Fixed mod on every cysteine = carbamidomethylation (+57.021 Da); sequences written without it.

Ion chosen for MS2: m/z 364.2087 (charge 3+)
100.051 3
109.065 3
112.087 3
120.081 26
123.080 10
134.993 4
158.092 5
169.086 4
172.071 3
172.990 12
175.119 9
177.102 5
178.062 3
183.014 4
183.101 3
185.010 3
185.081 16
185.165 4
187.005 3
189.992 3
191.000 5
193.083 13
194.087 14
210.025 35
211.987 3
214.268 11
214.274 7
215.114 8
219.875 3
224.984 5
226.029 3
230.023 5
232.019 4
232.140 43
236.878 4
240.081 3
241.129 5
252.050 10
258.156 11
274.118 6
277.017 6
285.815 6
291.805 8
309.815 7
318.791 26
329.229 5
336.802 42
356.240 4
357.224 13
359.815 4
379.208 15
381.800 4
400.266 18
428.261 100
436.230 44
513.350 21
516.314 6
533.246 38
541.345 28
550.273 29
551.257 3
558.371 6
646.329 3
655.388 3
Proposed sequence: TRVAINGFGR
Conf.: very strong
PTMs: none
Elemental formula: C47H79N17O13
Calculated monoisotopic mass: 1089.6043 Da
Explained intensity: 56%
Cleavages seen: 8 of 9
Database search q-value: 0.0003
Protein match: Glyceraldehyde-3-phosphate dehydrogenase 2 (gap2, P80505)
Organism: Synechocystis sp.
Order not shown by the fragments: T1-R2
Identified fragments: 112.087 -> imm(R-NH3), 120.081 -> imm(F), 158.092 -> y1-NH3, 172.071 -> internal NG, 175.119 -> y1, 215.114 -> y2-NH3, 232.140 -> y2, 241.129 -> b2-NH3, 258.156 -> b2, 329.229 -> a3, 357.224 -> b3, 379.208 -> y3, 400.266 -> a4, 428.261 -> b4, 436.230 -> y4, 513.350 -> a5, 533.246 -> y5-NH3, 541.345 -> b5, 550.273 -> y5, 646.329 -> y6-NH3, 655.388 -> b6

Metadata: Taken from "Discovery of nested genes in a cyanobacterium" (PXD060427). The sample under study is from Synechocystis sp. PCC 6803. Recorded for this sample: strain: PCC 6803; material: cells; genotype: wild type with plasmid pVZ322S expressing Slr1079-3xFLAG; treatment: bait: Slr1079-3xFLAG; time: 24 h after rhamnose induction; medium: CD medium (high-density cultivation); extract: anti-FLAG co-immunoprecipitation eluate. Proteins were subjected to digestion with trypsin. Acquisition instrument: Q Exactive HF. Fragment peaks have been charge-reduced to 1+ wherever their charge could be determined.